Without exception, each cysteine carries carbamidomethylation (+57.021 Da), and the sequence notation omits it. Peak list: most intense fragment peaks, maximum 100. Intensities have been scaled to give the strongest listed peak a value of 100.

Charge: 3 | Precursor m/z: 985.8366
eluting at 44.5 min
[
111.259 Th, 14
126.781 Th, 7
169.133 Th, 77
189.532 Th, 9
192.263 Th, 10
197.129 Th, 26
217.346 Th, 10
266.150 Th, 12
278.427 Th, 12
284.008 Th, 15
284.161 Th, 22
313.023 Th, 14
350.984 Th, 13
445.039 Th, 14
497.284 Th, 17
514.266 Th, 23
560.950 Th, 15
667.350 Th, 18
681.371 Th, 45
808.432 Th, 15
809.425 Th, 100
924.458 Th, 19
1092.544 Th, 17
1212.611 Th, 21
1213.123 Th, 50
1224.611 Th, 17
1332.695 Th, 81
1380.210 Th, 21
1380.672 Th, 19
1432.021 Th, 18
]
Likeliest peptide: PVSFTPTALSNGINHSPPTLN[Deamidated]GAPSPPQR
Reliability: high
Other candidates: -
PTMs: deamidation on N21
Elemental formula: C130H203N37O42
Mass error: -0.2 ppm
Precursor neutral mass: 2954.488 Da
Order not shown by the fragments: P1-V2, F4-T5, P6-S16, P17-L20, G22-A23, P24-S25, P26-R29
Peak identities:
a2 169.133
b2 197.129
b3-H2O 266.150
b3 284.161
y4 497.284
b5-H2O 514.266
y6 681.371
y8 809.425
y9 924.458
y24^2 1212.611
y24^2 iso1 1213.123
y13 1332.695
y27^2 1380.210

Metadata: Species sampled: Homo sapiens. Proteins were proteolysed with trypsin. Note that fragmentation was by HCD.